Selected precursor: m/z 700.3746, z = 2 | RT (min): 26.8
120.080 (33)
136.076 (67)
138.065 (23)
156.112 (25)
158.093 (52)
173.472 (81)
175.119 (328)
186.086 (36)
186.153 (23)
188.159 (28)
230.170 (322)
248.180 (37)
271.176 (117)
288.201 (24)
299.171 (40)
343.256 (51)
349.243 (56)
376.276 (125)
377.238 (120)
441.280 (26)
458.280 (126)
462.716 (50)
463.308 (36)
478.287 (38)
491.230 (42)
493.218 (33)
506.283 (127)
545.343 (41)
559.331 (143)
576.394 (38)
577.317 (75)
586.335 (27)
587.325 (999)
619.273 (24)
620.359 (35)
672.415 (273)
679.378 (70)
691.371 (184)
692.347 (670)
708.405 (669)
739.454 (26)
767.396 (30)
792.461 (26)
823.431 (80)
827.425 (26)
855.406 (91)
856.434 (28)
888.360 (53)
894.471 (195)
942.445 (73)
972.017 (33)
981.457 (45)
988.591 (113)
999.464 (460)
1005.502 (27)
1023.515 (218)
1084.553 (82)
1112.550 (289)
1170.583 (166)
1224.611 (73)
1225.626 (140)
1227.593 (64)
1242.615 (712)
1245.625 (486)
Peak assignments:
175.119 y1 +R
288.201 y2 +L
545.343 y5 +SGL
708.405 y6 +Y
823.431 y7 +D
894.471 y8 +A
1023.515 y9 +E
377.238 b1 +(tmt)-F
506.283 b2 +E
577.317 b3 +A
692.347 b4 +D
855.406 b5 +Y
942.445 b6 +S
999.464 b7 +G
1112.550 b8 +L
1225.626 b9 +L
158.093 y1-NH3
271.176 y2-NH3
441.280 y4-NH3
1005.502 y9-H2O
981.457 b7-H2O
349.243 a1
478.287 a2
1084.553 a8
691.371 precursor-H2O 2+
120.080 imm F
136.076 imm Y
230.170 cleaved tag
Ranked matches:
* (tmt)-FEADYSGLLR [near certain, 99%]
Modified residues: a TMT 6/10/11-plex tag on the N-terminus | Elemental formula: C61[13C]4H99N14[15N]O19 | Mass error: +0.0 ppm | Explained intensity: 53% | Protein match: Uncharacterized protein (CHLRE_10g439900v5, A0A2K3DAF7) | Residues: 535-544 | Residues whose order the peaks leave open: none

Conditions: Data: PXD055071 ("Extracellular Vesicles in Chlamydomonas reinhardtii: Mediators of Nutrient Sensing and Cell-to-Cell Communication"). The sample analysed here came from Chlamydomonas reinhardtii. Sample details: material: extracellular vesicles from culture medium. Proteins were subjected to digestion with trypsin. Instrument used: Orbitrap Fusion. Fragmentation used: HCD.